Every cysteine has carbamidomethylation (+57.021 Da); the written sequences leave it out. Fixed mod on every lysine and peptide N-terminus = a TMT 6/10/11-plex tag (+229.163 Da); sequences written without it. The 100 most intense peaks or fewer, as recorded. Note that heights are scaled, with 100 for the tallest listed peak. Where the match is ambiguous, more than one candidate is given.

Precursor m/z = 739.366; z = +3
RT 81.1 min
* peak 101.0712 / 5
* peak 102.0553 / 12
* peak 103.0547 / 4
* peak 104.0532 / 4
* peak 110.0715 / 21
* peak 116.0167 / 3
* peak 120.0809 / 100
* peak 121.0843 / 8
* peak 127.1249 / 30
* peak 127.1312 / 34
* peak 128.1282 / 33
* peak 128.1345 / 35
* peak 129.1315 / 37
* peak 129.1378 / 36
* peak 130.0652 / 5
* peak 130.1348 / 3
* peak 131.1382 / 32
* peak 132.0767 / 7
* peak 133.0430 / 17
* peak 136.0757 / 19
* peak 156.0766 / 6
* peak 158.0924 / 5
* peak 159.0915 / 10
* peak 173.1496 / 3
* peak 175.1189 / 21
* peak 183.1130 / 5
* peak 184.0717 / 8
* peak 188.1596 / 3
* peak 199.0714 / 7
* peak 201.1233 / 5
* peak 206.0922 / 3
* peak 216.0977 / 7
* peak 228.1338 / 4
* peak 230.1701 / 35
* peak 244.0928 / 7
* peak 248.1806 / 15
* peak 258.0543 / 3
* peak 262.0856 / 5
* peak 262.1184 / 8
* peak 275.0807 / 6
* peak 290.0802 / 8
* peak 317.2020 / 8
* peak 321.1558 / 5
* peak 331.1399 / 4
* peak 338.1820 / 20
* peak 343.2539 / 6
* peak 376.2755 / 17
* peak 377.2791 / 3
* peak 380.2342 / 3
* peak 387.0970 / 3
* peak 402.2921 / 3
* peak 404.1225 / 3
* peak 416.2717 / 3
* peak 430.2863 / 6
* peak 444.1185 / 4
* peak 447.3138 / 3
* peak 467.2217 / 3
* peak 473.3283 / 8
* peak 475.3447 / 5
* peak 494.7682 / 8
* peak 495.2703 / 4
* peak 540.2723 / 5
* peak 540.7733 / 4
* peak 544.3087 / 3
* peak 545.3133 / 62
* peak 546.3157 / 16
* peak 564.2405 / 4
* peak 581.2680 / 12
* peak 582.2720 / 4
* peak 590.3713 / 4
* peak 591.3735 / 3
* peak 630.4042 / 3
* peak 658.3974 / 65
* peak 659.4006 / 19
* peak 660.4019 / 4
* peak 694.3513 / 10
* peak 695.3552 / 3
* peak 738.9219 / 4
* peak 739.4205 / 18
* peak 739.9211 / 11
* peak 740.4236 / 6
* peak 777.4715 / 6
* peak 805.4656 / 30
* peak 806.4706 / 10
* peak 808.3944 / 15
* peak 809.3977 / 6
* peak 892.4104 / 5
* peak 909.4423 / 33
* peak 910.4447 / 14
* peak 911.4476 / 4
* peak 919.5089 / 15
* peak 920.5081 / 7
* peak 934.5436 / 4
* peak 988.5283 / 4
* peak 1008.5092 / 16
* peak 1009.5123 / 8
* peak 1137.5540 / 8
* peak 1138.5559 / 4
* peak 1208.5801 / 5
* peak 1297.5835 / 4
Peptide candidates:
#1 SLDLFNCEVTNLNEYR (0.99)
Modifications: only the fixed ones | Monoisotopic mass: 2215.0782 Da | Intensity explained: 80% | Cleavages seen: 15 of 15 | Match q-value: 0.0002 | Source protein: Acidic leucine-rich nuclear phosphoprotein 32 family member (ANP32D, I3JE25) | Organism: Oreochromis niloticus | Precursor neutral mass: 2215.076 Da
Annotated peaks: 175.12: y1; 338.18: y2; 467.22: y3; 581.27: y4; 694.35: y5; 808.39: y6; 909.44: y7; 1008.51: y8; 1137.55: y9; 1297.58: y10; 317.20: b1; 430.29: b2; 545.31: b3; 658.40: b4; 805.47: b5; 919.51: b6; 1208.58: b8; 158.09: y1-NH3; 321.16: y2-NH3; 564.24: y4-NH3; 892.41: y7-NH3; 402.29: a2; 630.40: a4; 777.47: a5; 183.11: internal-VT-H2O; 201.12: internal-VT; 216.10: internal-TN; 228.13: internal-NL; 244.09: internal-NE; 262.09: internal-CE-CO; 262.12: internal-FN; 275.08: internal-NC; 290.08: internal-CE; 404.12: internal-NCE; 102.06: immonium E; 120.08: immonium F; 133.04: immonium C(cam); 136.08: immonium Y; 230.17: whole tag; 127.12: tag reporter; 127.13: tag reporter; 128.13: tag reporter; 128.13: tag reporter; 129.13: tag reporter; 129.14: tag reporter; 130.13: tag reporter; 131.14: tag reporter; 121.08: immonium F iso1; 546.32: b3 iso1; 582.27: y4 iso1; 659.40: b4 iso1; 660.40: b4 iso2; 695.36: y5 iso1; 806.47: b5 iso1; 809.40: y6 iso1; 910.44: y7 iso1; 911.45: y7 iso2; 920.51: b6 iso1; 1009.51: y8 iso1; 1138.56: y9 iso1

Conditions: This sample is of Oreochromis niloticus niloticus origin. Conditions of this sample: fraction: 10. Proteins were subjected to digestion with trypsin. Mass spectrometer: Q Exactive. Fragmentation method: HCD.